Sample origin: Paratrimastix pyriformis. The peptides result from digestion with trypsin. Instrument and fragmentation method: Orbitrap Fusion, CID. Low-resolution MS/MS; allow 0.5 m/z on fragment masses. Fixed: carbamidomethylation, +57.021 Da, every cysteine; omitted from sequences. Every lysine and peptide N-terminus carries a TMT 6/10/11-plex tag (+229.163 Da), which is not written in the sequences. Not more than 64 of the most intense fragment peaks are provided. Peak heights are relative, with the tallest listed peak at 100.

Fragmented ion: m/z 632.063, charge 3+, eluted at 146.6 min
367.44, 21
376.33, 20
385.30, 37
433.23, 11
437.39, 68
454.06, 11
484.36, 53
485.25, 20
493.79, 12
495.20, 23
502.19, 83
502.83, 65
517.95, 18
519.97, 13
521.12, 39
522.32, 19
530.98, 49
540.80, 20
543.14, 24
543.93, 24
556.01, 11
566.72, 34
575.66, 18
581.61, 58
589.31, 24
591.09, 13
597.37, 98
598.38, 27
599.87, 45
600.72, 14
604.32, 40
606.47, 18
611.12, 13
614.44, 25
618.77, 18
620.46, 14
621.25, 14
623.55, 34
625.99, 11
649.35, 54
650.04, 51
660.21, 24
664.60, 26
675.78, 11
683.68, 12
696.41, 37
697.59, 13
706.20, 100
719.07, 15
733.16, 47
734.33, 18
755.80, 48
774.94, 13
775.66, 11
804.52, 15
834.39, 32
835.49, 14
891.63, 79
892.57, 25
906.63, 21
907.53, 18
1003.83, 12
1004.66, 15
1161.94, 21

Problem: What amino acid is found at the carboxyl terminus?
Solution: R (arginine).

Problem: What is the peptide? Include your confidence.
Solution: {"YQIVTGPPLVIVPLR": "very high"}

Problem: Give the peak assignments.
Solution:
b11++	706.20
y5	597.37
y9++	502.19
b6	891.63
y11++	581.61
b10++	649.35
y4	484.36
y10++	530.98
b12++	755.80
b9++	599.87
b2	521.12
y3	385.30
y6	696.41
b5	834.39
y5 iso1	598.38
b6 iso1	892.57
b8++	543.14
y8	906.63
y4 iso1	485.25
b5 iso1	835.49
y6 iso1	697.59
y8++	454.06

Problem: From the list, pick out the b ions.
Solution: b2, b5, b6, b8, b9, b10, b11 and b12.

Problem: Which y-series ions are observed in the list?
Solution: y3, y4, y5, y6, y8, y9, y10 and y11.

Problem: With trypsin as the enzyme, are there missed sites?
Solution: There are none.